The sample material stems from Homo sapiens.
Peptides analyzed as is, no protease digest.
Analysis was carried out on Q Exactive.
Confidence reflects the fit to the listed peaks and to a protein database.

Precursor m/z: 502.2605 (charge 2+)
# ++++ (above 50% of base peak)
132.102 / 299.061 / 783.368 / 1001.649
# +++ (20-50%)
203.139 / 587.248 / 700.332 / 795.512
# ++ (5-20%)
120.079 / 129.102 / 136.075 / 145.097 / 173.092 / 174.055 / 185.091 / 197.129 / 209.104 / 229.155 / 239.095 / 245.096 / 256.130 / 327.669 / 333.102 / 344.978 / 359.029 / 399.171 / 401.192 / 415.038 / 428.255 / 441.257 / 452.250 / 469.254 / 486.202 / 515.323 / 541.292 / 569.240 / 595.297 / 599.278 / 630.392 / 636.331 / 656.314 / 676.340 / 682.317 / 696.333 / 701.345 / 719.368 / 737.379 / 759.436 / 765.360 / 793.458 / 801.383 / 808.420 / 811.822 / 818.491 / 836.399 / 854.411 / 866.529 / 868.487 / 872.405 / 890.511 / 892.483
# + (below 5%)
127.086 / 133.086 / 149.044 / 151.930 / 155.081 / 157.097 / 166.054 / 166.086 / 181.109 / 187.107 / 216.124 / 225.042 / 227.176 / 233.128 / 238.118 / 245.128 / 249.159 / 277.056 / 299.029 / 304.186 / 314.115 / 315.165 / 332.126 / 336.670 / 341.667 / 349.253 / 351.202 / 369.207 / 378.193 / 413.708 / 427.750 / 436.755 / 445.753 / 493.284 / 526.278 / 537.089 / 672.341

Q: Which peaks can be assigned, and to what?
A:
| m/z | ion |
|---|---|
| 132.102 | y1 +L |
| 203.139 | y2 +A |
| 304.186 | y3 +T |
| 185.091 | b2 +SP |
| 332.126 | b3 +M(ox) |
| 486.202 | b5 +PG |
| 587.248 | b6 +T |
| 700.332 | b7 +L |
| 801.383 | b8 +T |
| 872.405 | b9 +A |
| 314.115 | b3-H2O |
| 569.240 | b6-H2O |
| 636.331 | b7-CH4SO |
| 682.317 | b7-H2O |
| 737.379 | b8-CH4SO |
| 783.368 | b8-H2O |
| 808.420 | b9-CH4SO |
| 854.411 | b9-H2O |
| 157.097 | a2 |
| 672.341 | a7 |
| 238.118 | int(PGT-H2O) |
| 256.130 | int(PGT) |
| 399.171 | int(PM(ox)PG) |

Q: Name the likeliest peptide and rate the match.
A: SPM(ox)PGTLTAL [almost certain]

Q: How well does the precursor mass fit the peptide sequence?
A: m/z calculated: 502.2601. Resulting error: +0.9 ppm.

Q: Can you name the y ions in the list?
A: y1, y2 and y3.

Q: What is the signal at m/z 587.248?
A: The ion observed at m/z 587.248 is b6. It represents the first 6 residues (SPMPGT), charge 1+.

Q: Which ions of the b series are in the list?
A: b2, b3, b5, b6, b7, b8 and b9.